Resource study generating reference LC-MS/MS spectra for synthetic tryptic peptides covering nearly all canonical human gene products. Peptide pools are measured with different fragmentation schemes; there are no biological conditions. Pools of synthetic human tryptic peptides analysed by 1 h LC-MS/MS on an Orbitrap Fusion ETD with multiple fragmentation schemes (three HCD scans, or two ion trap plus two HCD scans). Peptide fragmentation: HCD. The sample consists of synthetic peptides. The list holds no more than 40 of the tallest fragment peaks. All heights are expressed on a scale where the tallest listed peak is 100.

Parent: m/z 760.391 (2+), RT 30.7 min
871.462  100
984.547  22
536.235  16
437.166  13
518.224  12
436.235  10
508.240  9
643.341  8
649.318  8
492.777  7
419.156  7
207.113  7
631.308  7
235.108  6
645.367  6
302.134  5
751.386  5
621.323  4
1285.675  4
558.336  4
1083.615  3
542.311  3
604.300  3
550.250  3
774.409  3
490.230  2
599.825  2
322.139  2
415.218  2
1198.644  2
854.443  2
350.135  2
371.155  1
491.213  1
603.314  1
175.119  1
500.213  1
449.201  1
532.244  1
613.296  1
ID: SFSDVLPESPKSAR 99%
Mods: none; Matched intensity: 95%; Cleavages seen: 9 of 13; Order taken from the database: S1-F2, P10-A13
Peak identities:
871.462  100 [y8]
984.547  22 [y9]
536.235  16 [b5]
437.166  13 [b4]
518.224  12 [b5-18]
436.235  10 [y8^2]
508.240  9 [a5]
643.341  8 [y12^2]
649.318  8 [b6]
492.777  7 [y9^2]
419.156  7 [b4-18]
207.113  7 [a2]
631.308  7 [b6-18]
235.108  6 [b2]
645.367  6 [y6]
302.134  5 [internal SDV]
751.386  5 [p-18^2]
621.323  4 [a6]
1285.675  4 [y12]
558.336  4 [y5]
1083.615  3 [y10]
542.311  3 [y10^2]
604.300  3 [?]
550.250  3 [?]
774.409  3 [y7]
490.230  2 [?]
599.825  2 [y11^2]
322.139  2 [b3]
415.218  2 [internal SDVL]
1198.644  2 [y11]
854.443  2 [y8-17]
350.135  2 [internal FSD]
371.155  1 [?]
491.213  1 [?]
603.314  1 [?]
175.119  1 [y1]
500.213  1 [?]
449.201  1 [internal FSDV]
532.244  1 [?]
613.296  1 [?]